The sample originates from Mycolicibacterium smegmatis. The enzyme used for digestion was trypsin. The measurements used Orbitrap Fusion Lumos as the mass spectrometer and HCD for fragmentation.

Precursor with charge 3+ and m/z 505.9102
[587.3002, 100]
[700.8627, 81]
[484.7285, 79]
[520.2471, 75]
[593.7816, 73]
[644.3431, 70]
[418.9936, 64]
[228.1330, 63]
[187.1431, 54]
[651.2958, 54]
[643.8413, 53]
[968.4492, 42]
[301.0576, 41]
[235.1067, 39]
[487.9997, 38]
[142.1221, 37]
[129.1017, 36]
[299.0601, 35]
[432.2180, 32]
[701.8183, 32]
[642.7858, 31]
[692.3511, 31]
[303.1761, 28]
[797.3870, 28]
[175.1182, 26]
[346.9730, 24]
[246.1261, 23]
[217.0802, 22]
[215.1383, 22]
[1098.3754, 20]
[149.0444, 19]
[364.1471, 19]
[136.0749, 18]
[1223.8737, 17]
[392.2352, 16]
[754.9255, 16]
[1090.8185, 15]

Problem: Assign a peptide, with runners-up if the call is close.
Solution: ITDFAGNDHLEAGR
Confidence: 0.99
Alternative assignments: n/a

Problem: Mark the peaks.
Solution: y9++ (484.7285) | y10++ (520.2471) | y11++ (593.7816) | a2 (187.1431) | y12++ (651.2958) | y9 (968.4492) | y4 (432.2180) | y13++ (701.8183) | y3 (303.1761) | y7 (797.3870) | y1 (175.1182) | b2 (215.1383) | internal TDF (364.1471)

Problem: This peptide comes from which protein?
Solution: Glutamine--fructose-6-phosphate aminotransferase [isomerizing] (glmS, O68956), residues 233 to 246.

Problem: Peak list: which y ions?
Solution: y1, y3, y4, y7, y9, y10, y11, y12 and y13.

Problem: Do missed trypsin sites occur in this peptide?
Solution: None present.

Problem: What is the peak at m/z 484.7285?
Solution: The peak at m/z 484.7285 is the ion y9++, which here means the last 9 residues (GNDHLEAGR), charge 2+.